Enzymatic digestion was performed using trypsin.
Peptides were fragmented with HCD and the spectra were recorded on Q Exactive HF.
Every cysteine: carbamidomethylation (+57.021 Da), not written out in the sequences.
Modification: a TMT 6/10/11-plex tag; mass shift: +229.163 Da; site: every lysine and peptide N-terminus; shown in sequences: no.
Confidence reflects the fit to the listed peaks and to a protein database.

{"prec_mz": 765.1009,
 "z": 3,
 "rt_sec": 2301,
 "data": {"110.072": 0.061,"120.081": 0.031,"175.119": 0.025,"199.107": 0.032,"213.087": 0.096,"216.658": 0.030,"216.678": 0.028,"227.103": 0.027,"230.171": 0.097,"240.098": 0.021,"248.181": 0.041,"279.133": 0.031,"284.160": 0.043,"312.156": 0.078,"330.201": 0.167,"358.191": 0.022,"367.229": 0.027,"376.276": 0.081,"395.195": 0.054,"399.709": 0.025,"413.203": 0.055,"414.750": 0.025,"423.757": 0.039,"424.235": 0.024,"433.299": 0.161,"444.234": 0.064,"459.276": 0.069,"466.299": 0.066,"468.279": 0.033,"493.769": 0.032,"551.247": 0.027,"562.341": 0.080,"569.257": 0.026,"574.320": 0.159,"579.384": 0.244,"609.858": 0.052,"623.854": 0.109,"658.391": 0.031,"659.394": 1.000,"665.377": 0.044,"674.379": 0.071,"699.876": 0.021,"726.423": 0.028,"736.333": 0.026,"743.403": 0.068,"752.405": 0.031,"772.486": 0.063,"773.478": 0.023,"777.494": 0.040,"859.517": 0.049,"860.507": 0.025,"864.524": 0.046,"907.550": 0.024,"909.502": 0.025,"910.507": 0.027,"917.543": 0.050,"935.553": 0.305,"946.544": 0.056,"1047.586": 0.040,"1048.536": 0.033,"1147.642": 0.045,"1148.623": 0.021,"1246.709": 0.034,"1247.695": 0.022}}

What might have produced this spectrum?
HVLPTSAPDVTSSLPEGK [0.99]

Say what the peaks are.
110.072 [immonium H], 199.107 [int. PT], 213.087 [int. PD], 227.103 [int. PE], 230.171 [cleaved tag], 312.156 [int. PDV], 330.201 [y4++], 367.229 [b1], 376.276 [y1], 413.203 [int. PDVT], 423.757 [b6-H2O++], 433.299 [y2], 459.276 [b7-H2O++], 466.299 [b2], 468.279 [b7++], 562.341 [y3], 569.257 [int. PTSAPD], 574.320 [b9++], 579.384 [b3], 623.854 [b10++], 659.394 [y4], 665.377 [b11-H2O++], 674.379 [b11++], 752.405 [b13-H2O++], 772.486 [y5], 859.517 [y6], 864.524 [b6], 917.543 [b7-H2O], 935.553 [b7], 946.544 [y7], 1047.586 [y8], 1147.642 [b9], 1246.709 [b10]